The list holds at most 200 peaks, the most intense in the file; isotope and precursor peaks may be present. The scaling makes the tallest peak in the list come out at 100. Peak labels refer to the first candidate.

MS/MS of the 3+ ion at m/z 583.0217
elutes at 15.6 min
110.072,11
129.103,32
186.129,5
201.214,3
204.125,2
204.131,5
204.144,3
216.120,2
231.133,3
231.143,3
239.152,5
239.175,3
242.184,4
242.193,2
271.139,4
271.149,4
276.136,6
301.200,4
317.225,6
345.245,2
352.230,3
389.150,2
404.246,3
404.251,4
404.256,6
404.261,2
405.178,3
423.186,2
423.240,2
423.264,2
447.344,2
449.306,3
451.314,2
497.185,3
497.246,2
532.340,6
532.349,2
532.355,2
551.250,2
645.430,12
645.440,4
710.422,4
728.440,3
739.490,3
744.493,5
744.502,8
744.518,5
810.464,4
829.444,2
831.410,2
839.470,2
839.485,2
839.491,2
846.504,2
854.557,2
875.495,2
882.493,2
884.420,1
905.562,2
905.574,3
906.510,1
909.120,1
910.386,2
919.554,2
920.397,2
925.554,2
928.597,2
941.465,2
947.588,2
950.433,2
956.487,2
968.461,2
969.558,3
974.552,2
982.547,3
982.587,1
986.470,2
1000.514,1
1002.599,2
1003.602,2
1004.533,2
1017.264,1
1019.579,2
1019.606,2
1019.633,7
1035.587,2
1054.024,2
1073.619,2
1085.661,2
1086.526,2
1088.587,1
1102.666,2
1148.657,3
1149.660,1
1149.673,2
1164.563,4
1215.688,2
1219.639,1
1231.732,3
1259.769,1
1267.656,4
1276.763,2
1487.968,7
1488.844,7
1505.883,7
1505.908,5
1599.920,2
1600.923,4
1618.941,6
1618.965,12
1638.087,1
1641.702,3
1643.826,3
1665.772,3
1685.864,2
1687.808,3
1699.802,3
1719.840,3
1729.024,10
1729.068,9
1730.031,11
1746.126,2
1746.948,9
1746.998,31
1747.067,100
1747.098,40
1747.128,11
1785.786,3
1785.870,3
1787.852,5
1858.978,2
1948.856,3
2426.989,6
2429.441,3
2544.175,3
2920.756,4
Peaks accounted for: 204.131 is y2, 317.225 is y3, 404.251 is y4, 532.349 is y5, 645.430 is y6, 744.502 is y7, 1019.633 is y9, 1148.657 is y10, 1276.763 is y11, 1505.883 is y13, 1618.941 is y14, 242.184 is b2, 728.440 is b6, 875.495 is b7, 1102.666 is b9, 1215.688 is b10, 1600.923 is b14, 129.103 is y1-H2O, 854.557 is y8-H2O, 1002.599 is y9-NH3, 1259.769 is y11-NH3, 1488.844 is y13-NH3, 352.230 is b3-H2O, 710.422 is b6-H2O, 1747.067 is precursor, 1003.602 is y9-NH3 M+1, 1149.660 is y10 M+1, 1149.673 is y10 M+1
Ranking:
1. KLQTKEFQVLKSLGK, probability 99%
Modified residues: none
Elemental formula: C80H139N21O22
Calculated monoisotopic mass: 1746.0404 Da
Explained intensity: 36%
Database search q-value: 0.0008
Source protein: Beta-galactoside alpha-2,6-sialyltransferase 1 (ST6GAL1, P15907)
Location: 39-53
Organism: Homo sapiens
Observed mass: 1746.043 Da

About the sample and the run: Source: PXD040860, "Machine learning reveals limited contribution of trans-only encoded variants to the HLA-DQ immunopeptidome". Sample source (organism): Homo sapiens. The sample: run type: fraction series; strain: IHW09100; material: HLA-homozygous B lymphoblastoid cells; medium: RPMI with 15% fetal bovine serum and sodium pyruvate; extract: HLA-DQ-bound peptides (SPVL3 antibody affinity eluate); fraction: RP-HPLC fraction 21. No protease was used to prepare these peptides. Source instrument: TripleTOF 5600.